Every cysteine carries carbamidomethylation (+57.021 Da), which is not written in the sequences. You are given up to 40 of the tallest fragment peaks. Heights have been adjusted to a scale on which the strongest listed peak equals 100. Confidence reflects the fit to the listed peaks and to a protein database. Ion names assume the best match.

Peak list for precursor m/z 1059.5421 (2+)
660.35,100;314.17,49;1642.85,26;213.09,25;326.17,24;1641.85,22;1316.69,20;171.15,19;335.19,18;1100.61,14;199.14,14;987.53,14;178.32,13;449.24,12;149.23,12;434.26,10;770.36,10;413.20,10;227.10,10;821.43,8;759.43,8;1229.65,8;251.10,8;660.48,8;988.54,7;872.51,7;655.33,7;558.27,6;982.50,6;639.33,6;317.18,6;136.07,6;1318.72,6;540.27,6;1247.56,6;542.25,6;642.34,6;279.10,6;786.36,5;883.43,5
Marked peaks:
* 335.19 = y3 +STK
* 434.26 = y4 +V
* 660.35 = y6 +PE
* 759.43 = y7 +V
* 872.51 = y8 +L
* 987.53 = y9 +D
* 1100.61 = y10 +I
* 1229.65 = y11 +E
* 1316.69 = y12 +S
* 1641.85 = y15 +PDI
* 821.43 = y15++
* 199.14 = b2 +VV
* 314.17 = b3 +D
* 317.18 = y3-H2O
* 642.34 = y6-H2O
* 171.15 = a2
* 213.09 = int(PD)
* 227.10 = int(PE)
* 251.10 = int(DY-CO)
* 279.10 = int(DY)
* 326.17 = int(PDI)
* 413.20 = int(PDIS)
* 655.33 = int(PDISEI)
* 136.07 = immonium Y
* 1642.85 = y15 13C
Candidate: VVDYPDISEIDLVPEVSTK, 99%
Molecular formula: C95H152N20O34
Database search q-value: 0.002
Protein: Carbamoyl phosphate synthase small chain (carA, Q6LWW5)
Protein positions: 141-159
Neutral mass: 2117.070 Da

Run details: The biological source of the sample is Methanococcus maripaludis. Experimental condition: material: Strep-Tactin affinity-purified protein complexes. Digestion protease: trypsin. Acquisition was done on Orbitrap Fusion Lumos.